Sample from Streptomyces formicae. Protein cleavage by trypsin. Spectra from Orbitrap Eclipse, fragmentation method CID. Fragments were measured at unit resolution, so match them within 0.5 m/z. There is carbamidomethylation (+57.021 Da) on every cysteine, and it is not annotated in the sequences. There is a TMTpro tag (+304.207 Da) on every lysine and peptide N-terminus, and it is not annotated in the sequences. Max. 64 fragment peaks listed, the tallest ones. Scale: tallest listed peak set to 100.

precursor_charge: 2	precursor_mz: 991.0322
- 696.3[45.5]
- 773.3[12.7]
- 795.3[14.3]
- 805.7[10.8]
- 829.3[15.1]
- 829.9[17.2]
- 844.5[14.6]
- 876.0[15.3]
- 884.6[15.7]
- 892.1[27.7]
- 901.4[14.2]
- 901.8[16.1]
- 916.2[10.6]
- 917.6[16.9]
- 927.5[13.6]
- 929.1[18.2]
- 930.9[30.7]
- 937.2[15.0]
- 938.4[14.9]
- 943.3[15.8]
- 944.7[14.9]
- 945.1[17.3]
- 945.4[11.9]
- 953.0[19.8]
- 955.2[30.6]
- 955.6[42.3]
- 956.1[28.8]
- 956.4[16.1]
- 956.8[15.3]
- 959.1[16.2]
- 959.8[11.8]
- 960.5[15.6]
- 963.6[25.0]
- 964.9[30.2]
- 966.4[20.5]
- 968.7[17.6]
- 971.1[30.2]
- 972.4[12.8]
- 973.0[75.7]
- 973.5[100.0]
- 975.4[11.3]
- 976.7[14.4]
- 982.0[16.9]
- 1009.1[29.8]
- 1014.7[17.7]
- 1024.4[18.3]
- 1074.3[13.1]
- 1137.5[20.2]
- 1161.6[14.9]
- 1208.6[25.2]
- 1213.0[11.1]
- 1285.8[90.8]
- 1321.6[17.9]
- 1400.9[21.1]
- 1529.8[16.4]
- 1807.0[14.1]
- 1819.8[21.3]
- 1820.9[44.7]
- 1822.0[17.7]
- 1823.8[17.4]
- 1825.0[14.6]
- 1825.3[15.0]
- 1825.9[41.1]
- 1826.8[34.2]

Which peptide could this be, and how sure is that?
1. FEDGTLGLALNLEER (99%)

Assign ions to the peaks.
  773.3 y6
  844.5 y7
  1014.7 y9
  1285.8 y12
  1400.9 y13
  1529.8 y14
  696.3 b3
  1024.4 b7
  1137.5 b8
  1208.6 b9
  1321.6 b10
  1807.0 b14
  982.0 prec-H2O^2